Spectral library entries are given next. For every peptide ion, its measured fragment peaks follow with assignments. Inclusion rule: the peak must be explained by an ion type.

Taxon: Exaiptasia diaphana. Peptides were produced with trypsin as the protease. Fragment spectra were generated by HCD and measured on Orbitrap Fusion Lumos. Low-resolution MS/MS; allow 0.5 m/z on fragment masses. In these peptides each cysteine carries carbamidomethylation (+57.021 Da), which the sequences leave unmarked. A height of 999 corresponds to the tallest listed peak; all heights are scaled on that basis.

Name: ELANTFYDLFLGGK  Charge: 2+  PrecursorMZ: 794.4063
120.14: 334 = Imm-F
129.16: 246 = y1-18
136.11: 220 = Imm-Y
147.11: 146 = y1
186.12: 260 = y2-18
204.19: 180 = y2
215.20: 999 = a2
225.21: 209 = b2-18
243.16: 527 = b2
261.13: 602 = y3
296.23: 135 = b3-18
314.28: 143 = b3
374.29: 461 = y4
511.34: 264 = b5-18
521.41: 387 = y5
522.36: 151 = y5 iso1
634.46: 294 = y6
635.41: 158 = y6 iso1
658.35: 113 = b6-18
749.43: 390 = y7
750.45: 231 = y7 iso1
912.52: 804 = y8
913.48: 445 = y8 iso1
1059.64: 548 = y9
1060.56: 395 = y9 iso1
1160.64: 271 = y10
1161.62: 205 = y10 iso1
1274.67: 175 = y11
1275.71: 162 = y11 iso1
1345.73: 138 = y12
1346.76: 138 = y12 iso1
Probability correct: 99%

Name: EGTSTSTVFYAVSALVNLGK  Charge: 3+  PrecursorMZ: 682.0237
120.11: 999 = Imm-F
129.08: 363 = y1-18
136.07: 888 = Imm-Y
147.07: 289 = y1
187.17: 234 = b2 or y2-17
317.18: 243 = y3
375.24: 239 = b4
431.30: 278 = y4
530.42: 348 = y5
643.43: 346 = y6
664.34: 637 = b7
665.28: 246 = b7 iso1
714.51: 344 = y7
801.53: 684 = y8
900.56: 301 = y9
910.55: 238 = b9
Probability correct: 99%